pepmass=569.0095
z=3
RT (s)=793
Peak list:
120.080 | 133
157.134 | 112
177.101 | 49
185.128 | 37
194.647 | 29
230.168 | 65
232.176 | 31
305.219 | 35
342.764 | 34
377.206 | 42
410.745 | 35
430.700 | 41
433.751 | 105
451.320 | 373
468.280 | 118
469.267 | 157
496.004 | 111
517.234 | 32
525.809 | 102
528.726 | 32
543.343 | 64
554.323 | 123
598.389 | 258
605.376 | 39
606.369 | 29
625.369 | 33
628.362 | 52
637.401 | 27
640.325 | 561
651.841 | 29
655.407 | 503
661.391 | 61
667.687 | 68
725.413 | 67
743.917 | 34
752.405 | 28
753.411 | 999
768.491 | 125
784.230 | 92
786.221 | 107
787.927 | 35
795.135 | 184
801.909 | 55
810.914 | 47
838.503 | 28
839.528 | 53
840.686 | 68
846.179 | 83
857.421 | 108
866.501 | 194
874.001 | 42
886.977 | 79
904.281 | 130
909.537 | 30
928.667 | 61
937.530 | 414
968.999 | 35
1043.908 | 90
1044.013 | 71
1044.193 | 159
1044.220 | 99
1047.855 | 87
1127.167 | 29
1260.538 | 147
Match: [TMTpro]-YGDLIALGFK[TMTpro]
Confidence in the match: near certain, 99%
Error: -2.4 ppm
Explained intensity: 55%
Backbone bonds with an ion: 8 of 9
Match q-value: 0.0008
Source protein: Long-chain-fatty-acid--CoA ligase ACSBG1 (ACSBG1, Q96GR2)
Location: 116-125
Stretches of unproven order: G2-D3
Assignments: Imm-F (120.080), internal IA-CO (157.134), internal IA (185.128), y1 (451.320), b1 (468.280), y2 (598.389), y3-H2O (637.401), b3 (640.325), y3 (655.407), a4 (725.413), b4 (753.411), y4 (768.491), a5 (838.503), y5 (839.528), b5 (866.501), a6 (909.537), b6 (937.530)

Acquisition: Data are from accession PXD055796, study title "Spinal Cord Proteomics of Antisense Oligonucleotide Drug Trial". Organism(s): Homo sapiens. Recorded for this sample: run type: fraction series; material: spinal cord tissue; extract: high-pH reversed-phase peptide fraction; fraction: 24. The protein sample was treated with trypsin for digestion. The fragmentation method was HCD, and the measurements were made on Orbitrap Astral.